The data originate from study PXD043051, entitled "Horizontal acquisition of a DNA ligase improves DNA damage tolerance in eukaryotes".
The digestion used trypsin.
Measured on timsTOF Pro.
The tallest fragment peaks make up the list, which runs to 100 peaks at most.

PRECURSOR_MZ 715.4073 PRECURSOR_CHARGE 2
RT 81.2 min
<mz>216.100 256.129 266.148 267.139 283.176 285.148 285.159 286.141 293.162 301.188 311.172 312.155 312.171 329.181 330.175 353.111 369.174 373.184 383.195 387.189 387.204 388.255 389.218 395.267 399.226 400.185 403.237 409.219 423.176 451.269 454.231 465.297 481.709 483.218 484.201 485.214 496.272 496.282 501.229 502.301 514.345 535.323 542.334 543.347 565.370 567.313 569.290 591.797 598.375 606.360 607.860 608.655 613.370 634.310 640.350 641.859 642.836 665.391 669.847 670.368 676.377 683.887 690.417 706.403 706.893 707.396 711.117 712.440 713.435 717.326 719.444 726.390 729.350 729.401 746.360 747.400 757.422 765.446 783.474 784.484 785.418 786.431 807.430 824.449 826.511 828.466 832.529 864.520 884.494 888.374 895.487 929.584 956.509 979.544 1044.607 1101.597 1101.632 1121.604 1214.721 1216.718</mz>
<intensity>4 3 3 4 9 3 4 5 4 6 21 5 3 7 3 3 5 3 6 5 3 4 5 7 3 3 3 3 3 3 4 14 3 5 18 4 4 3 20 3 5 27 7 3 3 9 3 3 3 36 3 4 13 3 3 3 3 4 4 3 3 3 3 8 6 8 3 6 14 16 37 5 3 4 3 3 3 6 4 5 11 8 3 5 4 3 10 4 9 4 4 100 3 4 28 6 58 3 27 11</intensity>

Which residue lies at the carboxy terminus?
K, that is, lysine.

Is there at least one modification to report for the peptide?
No modification to report.

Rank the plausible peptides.
NTLGDPLLAFAVAK
Match confidence: 99%

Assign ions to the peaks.
b2	216.100
LGD internal	286.141
a3	301.188
b3-H2O	311.172
b3-NH3	312.155
b3	329.181
b4-NH3	369.174
LGDP internal	383.195
TLGD internal	387.189
y4	388.255
AFAV internal	389.218
PLLA internal	395.267
LAFA internal	403.237
y9^2+	465.297
b5-H2O	483.218
b5-NH3	484.201
b5	501.229
y5	535.323
PLLAF internal	542.334
y6	606.360
y12^2+	607.860
PLLAFA internal	613.370
precursor-H2O^2+	706.403
precursor-NH3^2+	706.893
precursor-NH3^2+ M+1	707.396
y7	719.444
b8-NH3	807.430
b8	824.449
y8	832.529
b9	895.487
y9	929.584
y10	1044.607
y11	1101.632
y12	1214.721